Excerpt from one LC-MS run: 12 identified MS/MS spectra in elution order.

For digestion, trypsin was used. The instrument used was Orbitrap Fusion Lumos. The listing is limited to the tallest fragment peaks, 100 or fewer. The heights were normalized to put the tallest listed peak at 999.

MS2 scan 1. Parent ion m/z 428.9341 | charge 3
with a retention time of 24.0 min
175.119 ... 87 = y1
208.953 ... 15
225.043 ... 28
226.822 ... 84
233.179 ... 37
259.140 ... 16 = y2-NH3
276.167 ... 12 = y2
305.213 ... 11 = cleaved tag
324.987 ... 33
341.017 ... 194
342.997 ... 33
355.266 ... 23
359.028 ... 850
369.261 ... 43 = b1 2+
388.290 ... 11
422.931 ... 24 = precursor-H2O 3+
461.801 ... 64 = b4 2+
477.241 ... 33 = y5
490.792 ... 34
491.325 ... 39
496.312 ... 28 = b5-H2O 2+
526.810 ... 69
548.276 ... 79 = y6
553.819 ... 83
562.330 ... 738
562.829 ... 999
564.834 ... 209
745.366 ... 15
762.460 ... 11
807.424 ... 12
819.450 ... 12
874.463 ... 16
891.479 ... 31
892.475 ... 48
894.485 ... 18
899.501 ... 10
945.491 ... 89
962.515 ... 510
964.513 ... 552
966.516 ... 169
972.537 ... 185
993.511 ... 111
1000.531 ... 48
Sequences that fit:
1. [TMTpro]-K[TMTpro]AGGSTR - 90%
Mods: a TMTpro tag on the N-terminus and a TMTpro tag on K1; Bond coverage: 5 of 6; Precursor neutral mass: 1283.780 Da; Order not fixed by the main ion series: none

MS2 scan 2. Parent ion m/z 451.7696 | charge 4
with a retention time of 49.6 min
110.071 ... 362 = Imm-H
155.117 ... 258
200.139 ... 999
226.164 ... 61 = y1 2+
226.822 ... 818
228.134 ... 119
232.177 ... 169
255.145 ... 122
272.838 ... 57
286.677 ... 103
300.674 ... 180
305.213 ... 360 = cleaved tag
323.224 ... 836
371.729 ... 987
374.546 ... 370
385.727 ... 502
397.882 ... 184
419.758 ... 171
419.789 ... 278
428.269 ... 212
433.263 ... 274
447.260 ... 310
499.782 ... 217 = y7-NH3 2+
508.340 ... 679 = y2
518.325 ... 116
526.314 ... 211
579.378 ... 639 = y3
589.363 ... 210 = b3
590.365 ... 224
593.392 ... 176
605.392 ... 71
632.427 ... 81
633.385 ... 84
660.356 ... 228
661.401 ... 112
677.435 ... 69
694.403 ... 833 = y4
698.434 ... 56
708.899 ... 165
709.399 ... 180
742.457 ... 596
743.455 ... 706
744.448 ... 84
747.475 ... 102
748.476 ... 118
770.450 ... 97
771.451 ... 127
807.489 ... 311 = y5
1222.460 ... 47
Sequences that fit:
1. [TMTpro]-NIGISAHIDAGK[TMTpro] - 99%
Mods: a TMTpro tag on the N-terminus and a TMTpro tag on K12; Bond coverage: 6 of 11; Precursor neutral mass: 1803.049 Da; Order not fixed by the main ion series: N1-G3, I4-H7

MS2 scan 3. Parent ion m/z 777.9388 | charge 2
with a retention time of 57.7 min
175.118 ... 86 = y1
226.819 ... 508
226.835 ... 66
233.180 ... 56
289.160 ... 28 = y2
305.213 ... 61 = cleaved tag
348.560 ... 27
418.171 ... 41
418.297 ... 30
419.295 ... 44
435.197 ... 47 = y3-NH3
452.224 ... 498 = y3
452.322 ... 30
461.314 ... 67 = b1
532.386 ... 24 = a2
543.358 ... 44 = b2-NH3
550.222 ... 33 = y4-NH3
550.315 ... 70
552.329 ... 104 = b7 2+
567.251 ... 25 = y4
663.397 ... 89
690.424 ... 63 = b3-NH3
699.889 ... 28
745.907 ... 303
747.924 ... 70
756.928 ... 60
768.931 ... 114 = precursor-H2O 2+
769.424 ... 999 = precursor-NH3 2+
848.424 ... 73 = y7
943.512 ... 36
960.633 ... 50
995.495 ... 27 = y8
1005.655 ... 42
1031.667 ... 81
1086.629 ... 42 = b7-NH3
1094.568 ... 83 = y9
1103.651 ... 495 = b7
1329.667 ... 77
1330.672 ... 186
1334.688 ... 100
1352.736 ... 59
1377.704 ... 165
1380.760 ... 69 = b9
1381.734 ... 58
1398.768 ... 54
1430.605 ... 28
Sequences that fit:
1. [TMTpro]-RVFPAIDYNR - 99%
Mods: a TMTpro tag on the N-terminus; Bond coverage: 7 of 9; Precursor neutral mass: 1553.863 Da; Order not fixed by the main ion series: P4-I6

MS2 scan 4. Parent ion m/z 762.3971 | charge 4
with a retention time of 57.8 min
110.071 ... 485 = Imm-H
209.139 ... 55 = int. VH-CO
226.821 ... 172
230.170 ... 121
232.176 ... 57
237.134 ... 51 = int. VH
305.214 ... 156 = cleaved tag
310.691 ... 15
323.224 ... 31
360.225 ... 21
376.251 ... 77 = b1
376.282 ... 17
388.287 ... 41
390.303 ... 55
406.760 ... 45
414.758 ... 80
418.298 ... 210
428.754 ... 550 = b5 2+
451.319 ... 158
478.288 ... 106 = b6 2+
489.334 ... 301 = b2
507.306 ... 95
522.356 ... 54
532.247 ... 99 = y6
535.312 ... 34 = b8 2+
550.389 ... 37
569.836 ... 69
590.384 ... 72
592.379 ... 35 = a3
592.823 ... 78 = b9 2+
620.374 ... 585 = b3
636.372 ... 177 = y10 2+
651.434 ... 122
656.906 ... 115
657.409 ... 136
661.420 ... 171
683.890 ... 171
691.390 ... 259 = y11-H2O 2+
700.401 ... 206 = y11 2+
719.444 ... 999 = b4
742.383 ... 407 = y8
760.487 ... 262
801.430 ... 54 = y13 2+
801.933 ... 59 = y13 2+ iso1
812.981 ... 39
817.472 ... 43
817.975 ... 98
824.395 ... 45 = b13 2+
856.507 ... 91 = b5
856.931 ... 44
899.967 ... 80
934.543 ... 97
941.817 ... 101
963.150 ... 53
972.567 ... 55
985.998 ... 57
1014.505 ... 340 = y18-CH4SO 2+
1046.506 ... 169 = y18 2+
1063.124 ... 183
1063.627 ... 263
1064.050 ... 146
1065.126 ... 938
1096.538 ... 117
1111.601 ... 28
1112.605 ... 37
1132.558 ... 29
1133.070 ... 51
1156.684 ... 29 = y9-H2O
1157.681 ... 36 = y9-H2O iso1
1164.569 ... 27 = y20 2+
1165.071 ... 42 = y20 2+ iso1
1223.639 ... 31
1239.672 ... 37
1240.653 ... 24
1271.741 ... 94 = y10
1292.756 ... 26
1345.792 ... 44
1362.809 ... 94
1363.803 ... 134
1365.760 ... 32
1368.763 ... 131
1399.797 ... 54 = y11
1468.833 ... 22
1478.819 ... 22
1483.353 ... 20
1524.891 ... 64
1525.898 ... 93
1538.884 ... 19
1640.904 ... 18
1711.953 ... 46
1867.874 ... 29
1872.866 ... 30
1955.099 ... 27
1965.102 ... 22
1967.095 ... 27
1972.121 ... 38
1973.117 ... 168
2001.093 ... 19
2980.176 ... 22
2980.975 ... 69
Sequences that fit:
1. [TMTpro]-ALMVHVGGDNM[Oxidation]SDQPK[TMTpro]PLGGGGER - 99%
Mods: a TMTpro tag on the N-terminus, oxidation on M11 and a TMTpro tag on K16; Bond coverage: 13 of 23; Precursor neutral mass: 3045.559 Da; Order not fixed by the main ion series: N10-M11, S12-D13, P15-K16, P17-L18, G19-R24
Likely interfering peptide: [TMTpro]-IATAVPDK[TMTpro]NDTVK[TMTpro] (3+), giving y1 451.319, y2 550.389, b3 590.384, y3 651.434, b4 661.420, b5 760.487, b7 972.567, y8 1524.891

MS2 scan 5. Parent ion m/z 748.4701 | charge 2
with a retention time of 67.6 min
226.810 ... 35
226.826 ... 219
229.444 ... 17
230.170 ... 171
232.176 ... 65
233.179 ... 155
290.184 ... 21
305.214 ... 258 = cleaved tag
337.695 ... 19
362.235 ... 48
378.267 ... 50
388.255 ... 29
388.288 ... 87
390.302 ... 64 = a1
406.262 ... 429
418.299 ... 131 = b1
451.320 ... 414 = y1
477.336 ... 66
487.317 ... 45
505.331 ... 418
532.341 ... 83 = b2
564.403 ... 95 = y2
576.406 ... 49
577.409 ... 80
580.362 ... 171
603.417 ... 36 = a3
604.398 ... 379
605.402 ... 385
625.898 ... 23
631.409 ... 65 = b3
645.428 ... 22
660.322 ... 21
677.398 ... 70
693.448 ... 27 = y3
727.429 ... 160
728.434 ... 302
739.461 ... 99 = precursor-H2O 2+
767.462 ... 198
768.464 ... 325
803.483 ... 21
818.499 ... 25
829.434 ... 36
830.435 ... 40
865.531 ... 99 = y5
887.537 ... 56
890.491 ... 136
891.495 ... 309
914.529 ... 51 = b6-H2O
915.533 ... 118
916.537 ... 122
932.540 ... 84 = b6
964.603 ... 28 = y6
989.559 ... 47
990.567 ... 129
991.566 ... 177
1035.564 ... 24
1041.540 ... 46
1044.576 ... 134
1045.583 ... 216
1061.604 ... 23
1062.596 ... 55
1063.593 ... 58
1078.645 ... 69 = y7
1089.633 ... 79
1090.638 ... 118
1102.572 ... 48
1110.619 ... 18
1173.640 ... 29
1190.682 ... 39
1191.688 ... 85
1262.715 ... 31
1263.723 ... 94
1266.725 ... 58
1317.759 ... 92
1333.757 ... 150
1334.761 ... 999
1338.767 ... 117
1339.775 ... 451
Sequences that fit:
1. [TMTpro]-INVATELK[TMTpro] - 90%
Mods: a TMTpro tag on the N-terminus and a TMTpro tag on K8; Bond coverage: 6 of 7; Precursor neutral mass: 1494.926 Da; Order not fixed by the main ion series: A4-T5
Likely interfering peptide: [TMTpro]-TVVYFEK[TMTpro] (2+), giving b2 505.331, y2 580.362, b3 604.398, y3 727.429, b4 767.462, y4 890.491, y5 989.559

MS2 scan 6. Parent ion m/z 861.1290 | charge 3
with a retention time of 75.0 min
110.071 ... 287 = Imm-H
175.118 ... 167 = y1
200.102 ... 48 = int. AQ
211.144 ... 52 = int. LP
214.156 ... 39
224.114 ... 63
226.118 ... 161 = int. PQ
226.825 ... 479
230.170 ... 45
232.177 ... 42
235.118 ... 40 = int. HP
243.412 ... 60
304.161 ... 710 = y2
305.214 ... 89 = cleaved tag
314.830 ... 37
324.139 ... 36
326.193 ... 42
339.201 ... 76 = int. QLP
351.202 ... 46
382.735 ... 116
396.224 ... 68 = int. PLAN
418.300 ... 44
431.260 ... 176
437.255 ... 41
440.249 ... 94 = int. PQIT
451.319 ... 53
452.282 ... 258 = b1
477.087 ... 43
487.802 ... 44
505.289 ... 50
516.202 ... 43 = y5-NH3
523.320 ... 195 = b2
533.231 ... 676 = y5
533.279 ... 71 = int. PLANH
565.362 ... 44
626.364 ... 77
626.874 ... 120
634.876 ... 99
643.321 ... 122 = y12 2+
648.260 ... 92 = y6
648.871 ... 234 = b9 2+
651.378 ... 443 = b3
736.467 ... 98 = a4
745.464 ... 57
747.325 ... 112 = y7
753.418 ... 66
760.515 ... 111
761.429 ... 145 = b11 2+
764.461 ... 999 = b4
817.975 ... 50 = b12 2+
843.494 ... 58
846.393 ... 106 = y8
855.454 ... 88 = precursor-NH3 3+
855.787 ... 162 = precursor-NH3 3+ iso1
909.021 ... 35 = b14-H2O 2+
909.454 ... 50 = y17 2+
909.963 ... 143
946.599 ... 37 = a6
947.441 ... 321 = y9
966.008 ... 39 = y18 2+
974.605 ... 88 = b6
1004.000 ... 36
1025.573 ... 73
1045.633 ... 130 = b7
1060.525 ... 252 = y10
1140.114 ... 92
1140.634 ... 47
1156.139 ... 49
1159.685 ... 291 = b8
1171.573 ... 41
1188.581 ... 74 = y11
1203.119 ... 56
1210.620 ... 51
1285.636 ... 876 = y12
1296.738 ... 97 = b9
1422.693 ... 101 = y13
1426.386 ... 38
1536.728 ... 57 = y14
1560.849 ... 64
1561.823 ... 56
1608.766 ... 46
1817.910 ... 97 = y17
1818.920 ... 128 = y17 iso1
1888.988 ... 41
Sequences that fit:
1. [TMTpro]-FAQLPLANHPQITVVDGGDER - 99%
Mods: a TMTpro tag on the N-terminus; Bond coverage: 17 of 20; Precursor neutral mass: 2580.365 Da; Order not fixed by the main ion series: P5-L6, G17-D19

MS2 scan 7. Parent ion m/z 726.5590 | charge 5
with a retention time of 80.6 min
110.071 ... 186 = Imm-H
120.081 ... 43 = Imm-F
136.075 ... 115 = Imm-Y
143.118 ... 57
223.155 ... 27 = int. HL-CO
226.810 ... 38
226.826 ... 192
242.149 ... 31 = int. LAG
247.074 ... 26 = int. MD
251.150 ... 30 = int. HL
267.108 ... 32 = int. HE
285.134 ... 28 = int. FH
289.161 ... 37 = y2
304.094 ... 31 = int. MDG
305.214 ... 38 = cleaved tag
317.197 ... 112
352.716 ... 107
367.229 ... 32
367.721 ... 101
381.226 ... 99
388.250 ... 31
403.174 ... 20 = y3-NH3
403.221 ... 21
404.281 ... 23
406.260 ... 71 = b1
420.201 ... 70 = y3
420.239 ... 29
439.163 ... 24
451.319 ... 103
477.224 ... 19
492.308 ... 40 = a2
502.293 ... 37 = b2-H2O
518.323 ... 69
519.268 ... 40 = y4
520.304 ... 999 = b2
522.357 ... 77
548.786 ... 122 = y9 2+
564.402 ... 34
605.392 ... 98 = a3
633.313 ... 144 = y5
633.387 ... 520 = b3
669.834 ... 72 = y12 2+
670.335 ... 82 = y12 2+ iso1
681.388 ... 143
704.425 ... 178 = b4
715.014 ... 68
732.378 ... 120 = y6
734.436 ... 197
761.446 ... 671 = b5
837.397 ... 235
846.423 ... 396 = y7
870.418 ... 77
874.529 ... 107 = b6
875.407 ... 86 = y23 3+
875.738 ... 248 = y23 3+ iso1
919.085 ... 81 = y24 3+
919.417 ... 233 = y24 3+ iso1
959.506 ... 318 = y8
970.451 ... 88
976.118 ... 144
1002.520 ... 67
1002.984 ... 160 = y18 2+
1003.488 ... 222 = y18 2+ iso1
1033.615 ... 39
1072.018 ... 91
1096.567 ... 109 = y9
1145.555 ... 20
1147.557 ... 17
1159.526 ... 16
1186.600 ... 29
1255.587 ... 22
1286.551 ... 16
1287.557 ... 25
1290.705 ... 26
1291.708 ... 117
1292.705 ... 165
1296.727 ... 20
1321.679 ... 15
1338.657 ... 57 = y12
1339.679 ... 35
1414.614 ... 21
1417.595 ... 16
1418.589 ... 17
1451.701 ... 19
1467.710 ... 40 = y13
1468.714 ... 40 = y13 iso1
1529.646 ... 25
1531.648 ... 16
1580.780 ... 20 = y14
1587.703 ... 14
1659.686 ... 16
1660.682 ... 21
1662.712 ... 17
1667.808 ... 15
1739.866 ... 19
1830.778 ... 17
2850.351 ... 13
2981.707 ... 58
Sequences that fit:
1. [TMTpro]-TNLAGLMDGYFHHEASIEGGQHLNVNVMNR - 99%
Mods: a TMTpro tag on the N-terminus; Bond coverage: 19 of 29; Precursor neutral mass: 3627.759 Da; Order not fixed by the main ion series: D8-H12, H13-S16, G19-Q21, N29-R30

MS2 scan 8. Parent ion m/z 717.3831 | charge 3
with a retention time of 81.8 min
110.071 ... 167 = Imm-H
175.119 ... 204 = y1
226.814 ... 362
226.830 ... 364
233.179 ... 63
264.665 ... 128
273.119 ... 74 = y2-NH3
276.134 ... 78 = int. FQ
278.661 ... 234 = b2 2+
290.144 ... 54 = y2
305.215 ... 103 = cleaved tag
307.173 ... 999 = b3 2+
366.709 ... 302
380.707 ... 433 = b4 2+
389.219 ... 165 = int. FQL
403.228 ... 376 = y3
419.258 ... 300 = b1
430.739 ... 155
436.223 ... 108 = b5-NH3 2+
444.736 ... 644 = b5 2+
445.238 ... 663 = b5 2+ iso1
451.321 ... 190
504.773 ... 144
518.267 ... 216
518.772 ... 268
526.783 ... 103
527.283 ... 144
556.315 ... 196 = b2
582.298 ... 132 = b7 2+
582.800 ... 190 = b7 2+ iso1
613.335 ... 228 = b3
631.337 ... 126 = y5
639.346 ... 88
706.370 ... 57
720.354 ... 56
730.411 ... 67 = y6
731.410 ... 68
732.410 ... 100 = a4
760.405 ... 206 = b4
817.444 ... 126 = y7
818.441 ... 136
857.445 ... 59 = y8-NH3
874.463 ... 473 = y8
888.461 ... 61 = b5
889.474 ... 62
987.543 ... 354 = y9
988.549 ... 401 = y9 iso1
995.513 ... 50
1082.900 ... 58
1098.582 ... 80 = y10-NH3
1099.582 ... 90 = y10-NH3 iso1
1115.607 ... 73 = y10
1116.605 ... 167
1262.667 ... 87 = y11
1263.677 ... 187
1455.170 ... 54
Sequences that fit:
1. [TMTpro]-NHGFQFQLGSVIDIDR - 99%
Mods: a TMTpro tag on the N-terminus; Bond coverage: 14 of 15; Precursor neutral mass: 2149.127 Da; Order not fixed by the main ion series: I12-D13

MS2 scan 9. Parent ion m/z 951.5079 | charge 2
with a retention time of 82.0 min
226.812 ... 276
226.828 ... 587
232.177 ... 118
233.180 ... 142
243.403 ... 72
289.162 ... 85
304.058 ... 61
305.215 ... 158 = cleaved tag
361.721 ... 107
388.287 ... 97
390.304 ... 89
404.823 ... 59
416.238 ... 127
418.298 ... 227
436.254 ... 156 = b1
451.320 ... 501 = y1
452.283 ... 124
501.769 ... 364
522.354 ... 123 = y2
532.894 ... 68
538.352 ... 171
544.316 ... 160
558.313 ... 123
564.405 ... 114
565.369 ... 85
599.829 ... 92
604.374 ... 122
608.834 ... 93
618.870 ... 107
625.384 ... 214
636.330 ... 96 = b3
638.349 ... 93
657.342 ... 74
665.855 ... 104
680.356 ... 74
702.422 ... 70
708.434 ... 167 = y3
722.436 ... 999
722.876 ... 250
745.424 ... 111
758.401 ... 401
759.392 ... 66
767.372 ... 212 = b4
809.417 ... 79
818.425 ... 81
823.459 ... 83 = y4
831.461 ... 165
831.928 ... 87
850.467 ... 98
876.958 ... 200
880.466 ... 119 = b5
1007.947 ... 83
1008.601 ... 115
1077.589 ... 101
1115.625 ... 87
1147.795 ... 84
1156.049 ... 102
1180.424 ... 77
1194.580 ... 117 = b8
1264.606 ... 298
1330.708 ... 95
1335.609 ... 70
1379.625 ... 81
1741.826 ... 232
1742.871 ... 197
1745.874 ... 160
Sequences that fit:
1. [TMTpro]-MAEMIQADWAK[TMTpro] - 99%
Mods: a TMTpro tag on the N-terminus and a TMTpro tag on K11; Bond coverage: 8 of 10; Precursor neutral mass: 1901.001 Da; Order not fixed by the main ion series: A2-E3, Q6-A7

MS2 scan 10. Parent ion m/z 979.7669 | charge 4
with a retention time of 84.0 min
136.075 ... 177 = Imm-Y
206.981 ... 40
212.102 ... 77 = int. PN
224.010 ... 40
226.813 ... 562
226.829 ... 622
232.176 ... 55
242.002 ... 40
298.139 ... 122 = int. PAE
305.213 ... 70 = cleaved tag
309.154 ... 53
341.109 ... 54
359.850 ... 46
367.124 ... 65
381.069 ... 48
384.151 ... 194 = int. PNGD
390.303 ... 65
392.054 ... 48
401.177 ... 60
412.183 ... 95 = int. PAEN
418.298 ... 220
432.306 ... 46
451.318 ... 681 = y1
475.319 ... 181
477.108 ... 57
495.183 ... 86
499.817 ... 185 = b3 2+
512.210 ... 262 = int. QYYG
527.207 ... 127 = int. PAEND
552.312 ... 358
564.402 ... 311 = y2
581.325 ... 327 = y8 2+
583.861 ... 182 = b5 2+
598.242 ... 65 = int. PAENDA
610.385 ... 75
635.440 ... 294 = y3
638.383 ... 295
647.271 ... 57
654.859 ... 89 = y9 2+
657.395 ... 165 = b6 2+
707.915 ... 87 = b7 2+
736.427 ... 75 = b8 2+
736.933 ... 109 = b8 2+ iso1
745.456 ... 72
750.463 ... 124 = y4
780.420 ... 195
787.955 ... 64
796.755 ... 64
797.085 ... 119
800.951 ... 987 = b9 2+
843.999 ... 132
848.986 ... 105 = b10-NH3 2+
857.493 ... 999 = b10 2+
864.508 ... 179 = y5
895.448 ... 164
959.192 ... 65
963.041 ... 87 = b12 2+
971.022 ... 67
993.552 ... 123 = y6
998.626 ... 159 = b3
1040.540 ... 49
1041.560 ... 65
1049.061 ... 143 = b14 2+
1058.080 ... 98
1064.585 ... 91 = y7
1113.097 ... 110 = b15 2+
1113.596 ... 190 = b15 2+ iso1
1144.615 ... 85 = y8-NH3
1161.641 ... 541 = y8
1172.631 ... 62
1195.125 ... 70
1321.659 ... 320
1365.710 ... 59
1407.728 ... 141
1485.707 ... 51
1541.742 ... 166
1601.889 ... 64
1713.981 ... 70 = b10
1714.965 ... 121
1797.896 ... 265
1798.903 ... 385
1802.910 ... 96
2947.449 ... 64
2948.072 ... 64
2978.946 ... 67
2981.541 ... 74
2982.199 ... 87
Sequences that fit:
1. [TMTpro]-NK[TMTpro]FPAFTGELPNGDQYYGFPAENDALK[TMTpro] - 99%
Mods: a TMTpro tag on the N-terminus, a TMTpro tag on K2 and a TMTpro tag on K27; Bond coverage: 19 of 26; Precursor neutral mass: 3915.038 Da; Order not fixed by the main ion series: N1-F3, P4-A5, P11-N12, G13-D14, Y16-G18

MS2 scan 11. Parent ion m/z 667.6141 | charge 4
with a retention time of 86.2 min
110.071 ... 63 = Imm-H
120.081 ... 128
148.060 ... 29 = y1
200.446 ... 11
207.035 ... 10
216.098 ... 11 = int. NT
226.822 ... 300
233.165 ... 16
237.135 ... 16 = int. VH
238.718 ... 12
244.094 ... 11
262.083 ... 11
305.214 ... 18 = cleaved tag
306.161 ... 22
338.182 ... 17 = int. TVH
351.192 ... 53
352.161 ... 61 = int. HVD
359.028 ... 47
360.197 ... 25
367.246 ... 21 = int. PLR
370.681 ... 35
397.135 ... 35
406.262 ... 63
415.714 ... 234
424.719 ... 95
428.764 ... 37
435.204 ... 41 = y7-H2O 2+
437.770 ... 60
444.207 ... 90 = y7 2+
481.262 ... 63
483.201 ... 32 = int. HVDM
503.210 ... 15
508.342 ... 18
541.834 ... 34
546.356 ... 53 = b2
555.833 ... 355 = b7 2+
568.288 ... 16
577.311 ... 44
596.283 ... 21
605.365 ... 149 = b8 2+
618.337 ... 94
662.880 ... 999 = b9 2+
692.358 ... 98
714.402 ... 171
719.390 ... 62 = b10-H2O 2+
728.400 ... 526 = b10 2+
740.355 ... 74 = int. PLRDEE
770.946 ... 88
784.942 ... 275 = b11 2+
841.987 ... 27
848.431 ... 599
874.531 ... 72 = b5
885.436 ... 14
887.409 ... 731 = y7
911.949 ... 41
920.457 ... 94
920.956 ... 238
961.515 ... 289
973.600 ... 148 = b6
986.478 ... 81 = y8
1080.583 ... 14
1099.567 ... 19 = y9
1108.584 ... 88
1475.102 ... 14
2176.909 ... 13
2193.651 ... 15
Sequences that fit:
1. [TMTpro]-QLINTVHVDMLIVPLRDEEE - 99%
Mods: a TMTpro tag on the N-terminus; Bond coverage: 11 of 19; Precursor neutral mass: 2666.427 Da; Order not fixed by the main ion series: Q1-L2, I3-T5, P14-E19

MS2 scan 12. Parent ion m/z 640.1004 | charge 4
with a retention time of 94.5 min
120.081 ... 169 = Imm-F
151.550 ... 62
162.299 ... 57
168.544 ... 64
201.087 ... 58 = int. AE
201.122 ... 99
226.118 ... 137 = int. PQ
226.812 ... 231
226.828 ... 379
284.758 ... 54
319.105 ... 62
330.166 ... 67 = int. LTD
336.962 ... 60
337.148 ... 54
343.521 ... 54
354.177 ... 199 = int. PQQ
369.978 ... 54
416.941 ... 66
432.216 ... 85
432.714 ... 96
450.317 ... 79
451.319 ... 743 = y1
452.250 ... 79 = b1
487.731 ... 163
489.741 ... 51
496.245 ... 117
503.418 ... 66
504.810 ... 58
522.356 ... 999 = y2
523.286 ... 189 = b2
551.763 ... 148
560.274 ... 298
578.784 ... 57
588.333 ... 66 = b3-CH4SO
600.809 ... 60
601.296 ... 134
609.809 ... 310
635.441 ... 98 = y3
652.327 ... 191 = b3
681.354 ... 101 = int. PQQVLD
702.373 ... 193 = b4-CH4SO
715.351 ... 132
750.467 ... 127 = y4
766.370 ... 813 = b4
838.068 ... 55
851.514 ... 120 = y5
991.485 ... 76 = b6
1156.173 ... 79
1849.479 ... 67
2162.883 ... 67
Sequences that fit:
1. [TMTpro]-M[Oxidation]AENPQQVLDFLTDLAK[TMTpro] - 99%
Mods: a TMTpro tag on the N-terminus, oxidation on M1 and a TMTpro tag on K17; Bond coverage: 10 of 16; Precursor neutral mass: 2556.372 Da; Order not fixed by the main ion series: P5-Q6, Q7-L12